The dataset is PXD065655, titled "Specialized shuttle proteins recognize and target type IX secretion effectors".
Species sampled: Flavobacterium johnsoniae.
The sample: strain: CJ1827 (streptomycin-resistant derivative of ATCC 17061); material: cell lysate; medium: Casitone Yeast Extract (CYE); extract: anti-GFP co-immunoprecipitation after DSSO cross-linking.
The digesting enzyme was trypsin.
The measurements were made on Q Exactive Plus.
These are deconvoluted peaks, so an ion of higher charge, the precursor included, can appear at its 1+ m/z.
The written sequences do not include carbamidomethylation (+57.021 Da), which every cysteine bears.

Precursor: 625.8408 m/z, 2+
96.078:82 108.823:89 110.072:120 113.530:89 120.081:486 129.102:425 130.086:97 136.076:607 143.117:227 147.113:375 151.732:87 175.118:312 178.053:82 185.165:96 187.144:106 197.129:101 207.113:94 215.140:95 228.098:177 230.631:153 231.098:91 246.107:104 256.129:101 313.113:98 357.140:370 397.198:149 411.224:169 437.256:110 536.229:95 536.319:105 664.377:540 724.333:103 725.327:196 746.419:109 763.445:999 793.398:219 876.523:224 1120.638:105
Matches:
1. SGTEIVQVYVR	0.99
PTMs: none | Elemental formula: C55H91N15O18 | Calculated mass: 1249.6667 Da | Error: +0.3 ppm | Share of listed intensity explained: 47% | Cleavages seen: 6 of 10
Labelled peaks:
175.118 → y1+
536.319 → y4+
664.377 → y5+
763.445 → y6+
876.523 → y7+
246.107 → b3+
746.419 → y6-NH3+
228.098 → b3-H2O+
357.140 → b4-H2O+
231.098 → internal-TE
136.076 → imm. Y